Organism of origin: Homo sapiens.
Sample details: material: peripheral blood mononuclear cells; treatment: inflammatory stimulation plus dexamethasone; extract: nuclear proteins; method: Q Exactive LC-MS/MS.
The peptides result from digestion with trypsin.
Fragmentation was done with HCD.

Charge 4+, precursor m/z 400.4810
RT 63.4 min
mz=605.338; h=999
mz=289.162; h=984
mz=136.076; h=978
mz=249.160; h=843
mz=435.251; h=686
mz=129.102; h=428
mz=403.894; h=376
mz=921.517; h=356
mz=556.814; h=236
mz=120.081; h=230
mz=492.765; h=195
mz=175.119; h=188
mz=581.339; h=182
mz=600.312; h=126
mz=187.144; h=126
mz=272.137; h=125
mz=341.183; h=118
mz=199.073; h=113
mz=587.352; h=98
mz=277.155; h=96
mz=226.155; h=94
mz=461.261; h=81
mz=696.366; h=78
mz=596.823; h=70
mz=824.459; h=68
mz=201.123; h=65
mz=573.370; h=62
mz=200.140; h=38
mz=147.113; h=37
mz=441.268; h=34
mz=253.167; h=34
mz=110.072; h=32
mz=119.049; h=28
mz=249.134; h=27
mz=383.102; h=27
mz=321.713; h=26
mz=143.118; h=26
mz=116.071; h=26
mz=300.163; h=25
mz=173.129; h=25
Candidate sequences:
1) LYIPKDLRPVDNR (confidence 0.99)
Theoretical neutral mass: 1597.8940 Da | Share of listed intensity explained: 73% | Source protein: Exosome RNA helicase MTR4 (MTREX, P42285) | Protein positions: 744-756 | Species: Homo sapiens | Precursor neutral mass: 1597.895 Da
Annotation:
136.08: imm. Y
175.12: y1
226.16: internal PK
249.16: a2
272.14: y2-NH3
277.16: b2
289.16: y2
341.18: internal PKD
403.89: y10^3
435.25: y7^2
492.77: y8^2
556.81: y9^2
596.82: y10-NH3^2
600.31: y5
605.34: y10^2